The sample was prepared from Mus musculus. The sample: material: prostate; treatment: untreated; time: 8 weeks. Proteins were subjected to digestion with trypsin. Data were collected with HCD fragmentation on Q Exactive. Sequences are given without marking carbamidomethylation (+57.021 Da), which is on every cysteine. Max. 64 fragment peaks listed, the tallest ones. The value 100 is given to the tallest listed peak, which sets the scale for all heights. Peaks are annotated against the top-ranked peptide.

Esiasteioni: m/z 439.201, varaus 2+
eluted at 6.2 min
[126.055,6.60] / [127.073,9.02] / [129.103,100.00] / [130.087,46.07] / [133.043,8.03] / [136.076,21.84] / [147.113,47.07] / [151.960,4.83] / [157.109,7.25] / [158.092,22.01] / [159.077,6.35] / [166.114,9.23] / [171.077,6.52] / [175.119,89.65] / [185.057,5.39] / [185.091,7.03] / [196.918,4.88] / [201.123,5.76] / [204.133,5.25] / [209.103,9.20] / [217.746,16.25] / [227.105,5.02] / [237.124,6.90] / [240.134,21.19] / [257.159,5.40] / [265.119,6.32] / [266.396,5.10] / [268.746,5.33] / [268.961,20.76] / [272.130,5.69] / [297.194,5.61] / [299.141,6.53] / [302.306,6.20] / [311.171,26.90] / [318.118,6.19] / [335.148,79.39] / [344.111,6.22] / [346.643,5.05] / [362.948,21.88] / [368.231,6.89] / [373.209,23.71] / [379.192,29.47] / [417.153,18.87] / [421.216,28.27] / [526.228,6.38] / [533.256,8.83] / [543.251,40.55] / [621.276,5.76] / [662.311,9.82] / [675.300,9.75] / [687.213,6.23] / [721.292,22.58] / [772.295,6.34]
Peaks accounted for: y1 = 175.119 | y2 = 335.148 | b5 = 543.251 | y6 = 721.292 | y1-NH3 = 158.092 | imm(C(cam)) = 133.043 | y1-H2O = 157.109 | b5-NH3 = 526.228 | y2-NH3 = 318.118 | b5²⁺ = 272.130
Top candidate: RPSSDCR 0.70